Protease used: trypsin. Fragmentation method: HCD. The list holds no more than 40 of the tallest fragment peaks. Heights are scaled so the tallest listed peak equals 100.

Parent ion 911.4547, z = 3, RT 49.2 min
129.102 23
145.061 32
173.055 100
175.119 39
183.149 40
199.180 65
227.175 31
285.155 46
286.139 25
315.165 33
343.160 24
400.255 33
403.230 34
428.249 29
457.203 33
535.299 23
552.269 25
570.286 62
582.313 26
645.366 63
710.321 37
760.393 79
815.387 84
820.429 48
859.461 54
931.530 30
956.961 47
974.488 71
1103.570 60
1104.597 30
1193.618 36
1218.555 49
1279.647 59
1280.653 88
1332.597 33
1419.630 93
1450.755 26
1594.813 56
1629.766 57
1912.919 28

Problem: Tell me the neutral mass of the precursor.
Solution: By the relation M = (m/z − 1.00728) × 3, M is 2731.342 Da.

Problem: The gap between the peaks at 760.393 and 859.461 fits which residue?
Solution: Taking the difference yields 99.068, in agreement with valine (V), residue mass 99.068.

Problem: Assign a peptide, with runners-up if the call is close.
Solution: (+43.01)-EIGNLLHPSVPISNDEDVDNKVER
Certainty: 99%
Runners-up: n/a

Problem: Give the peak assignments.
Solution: 175.119: y1; 403.230: y3; 645.366: y5; 760.393: y6; 859.461: y7; 974.488: y8; 552.269: y9^2; 1218.555: y10; 1332.597: y11; 1419.630: y12; 710.321: y12^2; 1629.766: y14; 815.387: y14^2; 1912.919: y17; 956.961: y17^2; 1280.653: y23^2; 173.055: b1; 286.139: b2; 343.160: b3; 457.203: b4; 570.286: b5; 820.429: b7; 145.061: a1; 315.165: a3; 199.180: int(LL-CO); 227.175: int(LL); 285.155: int(IGN)

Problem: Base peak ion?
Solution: At m/z 173.055: b1, corresponding to the first residue (E), charge 1+.